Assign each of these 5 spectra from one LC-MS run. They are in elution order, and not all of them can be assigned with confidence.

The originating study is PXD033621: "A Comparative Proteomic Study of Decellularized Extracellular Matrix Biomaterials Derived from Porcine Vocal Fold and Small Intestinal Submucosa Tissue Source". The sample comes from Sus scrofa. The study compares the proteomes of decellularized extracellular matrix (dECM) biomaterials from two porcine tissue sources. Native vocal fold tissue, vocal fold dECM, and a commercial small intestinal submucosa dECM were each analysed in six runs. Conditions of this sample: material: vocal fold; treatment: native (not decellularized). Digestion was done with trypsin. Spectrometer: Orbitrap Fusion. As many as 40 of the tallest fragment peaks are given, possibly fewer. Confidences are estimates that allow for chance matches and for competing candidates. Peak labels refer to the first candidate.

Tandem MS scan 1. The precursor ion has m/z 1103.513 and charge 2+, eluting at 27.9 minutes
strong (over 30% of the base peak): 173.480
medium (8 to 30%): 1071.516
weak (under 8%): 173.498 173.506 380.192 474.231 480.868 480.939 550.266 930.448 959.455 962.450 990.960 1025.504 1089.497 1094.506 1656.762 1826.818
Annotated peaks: 474.231 -> y4; 1089.497 -> y10; 1656.762 -> y17; 1826.818 -> y19; 962.450 -> y20^2; 990.960 -> y21^2; 380.192 -> b5; 550.266 -> b7; 959.455 -> b12; 1025.504 -> y10-CH4SO; 930.448 -> y20-CH4SO^2; 1071.516 -> prec-CH4SO^2; 1094.506 -> prec-H2O^2
Putative peptide: GPAGPP(ox)GPP(ox)GAAGTP(ox)GLQGM(ox)P(ox)GER
Chance of being right: 35%
Competing matches: none
Neutral mass: 2205.011 Da

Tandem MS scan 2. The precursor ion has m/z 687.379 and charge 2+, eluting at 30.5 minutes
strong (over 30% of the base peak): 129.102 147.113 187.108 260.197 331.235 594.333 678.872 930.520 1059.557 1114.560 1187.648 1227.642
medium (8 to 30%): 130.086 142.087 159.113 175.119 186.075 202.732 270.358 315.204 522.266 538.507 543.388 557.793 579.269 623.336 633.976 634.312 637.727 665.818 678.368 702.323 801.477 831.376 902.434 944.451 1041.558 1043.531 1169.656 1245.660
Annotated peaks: 147.113 -> y1; 260.197 -> y2; 331.235 -> y3; 543.388 -> y5; 801.477 -> y7; 930.520 -> y8; 1059.557 -> y9; 1187.648 -> y10; 594.333 -> y10^2; 315.204 -> b2; 702.323 -> b5; 831.376 -> b6; 944.451 -> b7; 1043.531 -> b8; 522.266 -> b8^2; 1114.560 -> b9; 557.793 -> b9^2; 1227.642 -> b10; 129.102 -> y1-H2O; 130.086 -> y1-NH3; 1041.558 -> y9-H2O; 1169.656 -> y10-H2O; 159.113 -> a1; 678.368 -> prec-H2O^2; 678.872 -> prec-NH3^2
Putative peptide: K(cm)KEEEELVALK
Chance of being right: 65%
Competing matches: KK(cm)EEEELVALK (confidence 5%)
Neutral mass: 1372.743 Da

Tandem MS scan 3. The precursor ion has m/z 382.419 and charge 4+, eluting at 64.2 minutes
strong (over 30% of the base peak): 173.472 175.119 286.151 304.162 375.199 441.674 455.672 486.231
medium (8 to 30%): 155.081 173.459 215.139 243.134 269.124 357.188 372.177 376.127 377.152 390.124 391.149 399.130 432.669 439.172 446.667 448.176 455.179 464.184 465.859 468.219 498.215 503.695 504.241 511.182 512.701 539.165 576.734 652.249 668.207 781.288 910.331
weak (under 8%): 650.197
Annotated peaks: 175.119 -> y1; 304.162 -> y2; 375.199 -> y3; 504.241 -> y4; 243.134 -> b2; 372.177 -> b3; 652.249 -> b5; 781.288 -> b6; 910.331 -> b7; 286.151 -> y2-H2O; 357.188 -> y3-H2O; 486.231 -> y4-H2O; 512.701 -> y8-H2O^2; 215.139 -> a2; 539.165 -> int. EELE(ca)
Putative peptide: IEELEEEIEAER and a calcium ion in place of two protons (+37.947 Da), position not fixed by the fragments
Chance of being right: 45%
Competing matches: IEELEEELEAER with a calcium ion in place of two protons (+37.947 Da) (unlocalised) (confidence 45%)
Neutral mass: 1525.647 Da

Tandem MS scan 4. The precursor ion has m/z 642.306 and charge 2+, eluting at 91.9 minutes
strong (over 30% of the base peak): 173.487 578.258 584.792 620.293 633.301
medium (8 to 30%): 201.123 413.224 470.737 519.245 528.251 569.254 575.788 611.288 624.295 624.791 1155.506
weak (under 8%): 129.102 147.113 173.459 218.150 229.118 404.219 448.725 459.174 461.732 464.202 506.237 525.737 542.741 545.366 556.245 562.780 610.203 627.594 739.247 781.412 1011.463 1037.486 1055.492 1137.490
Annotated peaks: none
Putative peptide: unidentified
Neutral mass: 1282.597 Da

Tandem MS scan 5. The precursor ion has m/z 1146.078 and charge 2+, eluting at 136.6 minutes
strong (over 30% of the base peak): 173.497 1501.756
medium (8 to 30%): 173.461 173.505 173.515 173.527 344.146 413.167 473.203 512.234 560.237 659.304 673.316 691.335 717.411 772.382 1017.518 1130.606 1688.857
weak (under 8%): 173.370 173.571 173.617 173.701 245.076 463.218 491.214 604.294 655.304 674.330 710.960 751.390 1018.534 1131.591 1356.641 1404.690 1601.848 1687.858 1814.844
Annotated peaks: 717.411 -> y7; 1017.518 -> y10; 1130.606 -> y11; 1404.690 -> y13; 1501.756 -> y14; 751.390 -> y14^2; 1687.858 -> y16; 245.076 -> b2; 344.146 -> b3; 491.214 -> b4; 604.294 -> b5; 691.335 -> b6; 473.203 -> b4-H2O; 673.316 -> b6-H2O; 772.382 -> b7-H2O; 1814.844 -> b17-NH3; 463.218 -> a4; 1688.857 -> y16 13C
Putative peptide: EDVFLSVPC(cm)ILGQN(deam)GISDVVK
Chance of being right: 95%
Competing matches: none
Share of listed intensity explained: 48%
Neutral mass: 2290.141 Da
Order taken from the database: E1-D2, C9-I10, G12-N14, G15-K21